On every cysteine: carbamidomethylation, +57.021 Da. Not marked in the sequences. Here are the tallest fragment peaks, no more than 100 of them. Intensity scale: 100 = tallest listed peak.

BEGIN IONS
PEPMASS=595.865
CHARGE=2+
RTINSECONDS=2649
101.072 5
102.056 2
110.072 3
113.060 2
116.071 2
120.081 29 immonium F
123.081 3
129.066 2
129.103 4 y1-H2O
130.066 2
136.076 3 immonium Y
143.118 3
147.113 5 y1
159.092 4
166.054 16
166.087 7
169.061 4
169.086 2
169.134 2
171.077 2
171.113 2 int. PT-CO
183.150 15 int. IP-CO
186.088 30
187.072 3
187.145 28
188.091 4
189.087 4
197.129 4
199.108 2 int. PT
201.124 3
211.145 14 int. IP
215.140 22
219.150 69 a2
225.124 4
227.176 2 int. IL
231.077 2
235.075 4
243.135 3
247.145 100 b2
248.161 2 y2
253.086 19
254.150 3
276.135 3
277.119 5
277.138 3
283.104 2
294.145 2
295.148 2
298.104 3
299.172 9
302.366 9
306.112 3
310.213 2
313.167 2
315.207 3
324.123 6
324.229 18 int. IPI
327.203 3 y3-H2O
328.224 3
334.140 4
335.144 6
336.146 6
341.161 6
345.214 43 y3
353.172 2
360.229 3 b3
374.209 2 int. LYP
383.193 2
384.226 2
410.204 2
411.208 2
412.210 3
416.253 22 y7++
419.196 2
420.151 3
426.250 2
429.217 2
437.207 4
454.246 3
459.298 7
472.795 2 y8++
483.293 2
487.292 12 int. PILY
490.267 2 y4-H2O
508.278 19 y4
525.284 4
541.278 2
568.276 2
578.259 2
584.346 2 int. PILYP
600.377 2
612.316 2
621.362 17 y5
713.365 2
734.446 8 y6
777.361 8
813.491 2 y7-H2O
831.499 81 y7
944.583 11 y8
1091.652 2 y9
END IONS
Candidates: {"VFIPILYPTK": "99%"}
Bond coverage: 9 of 9
Precursor neutral mass: 1189.715 Da
Stretches of unproven order: none

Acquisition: The sample analysed here came from Legionella pneumophila. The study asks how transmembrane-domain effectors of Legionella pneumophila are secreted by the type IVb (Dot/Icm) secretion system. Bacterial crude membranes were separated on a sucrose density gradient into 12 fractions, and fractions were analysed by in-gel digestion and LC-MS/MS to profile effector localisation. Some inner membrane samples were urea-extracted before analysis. The protease here was trypsin. Spectra were acquired by HCD fragmentation; the instrument was Q Exactive.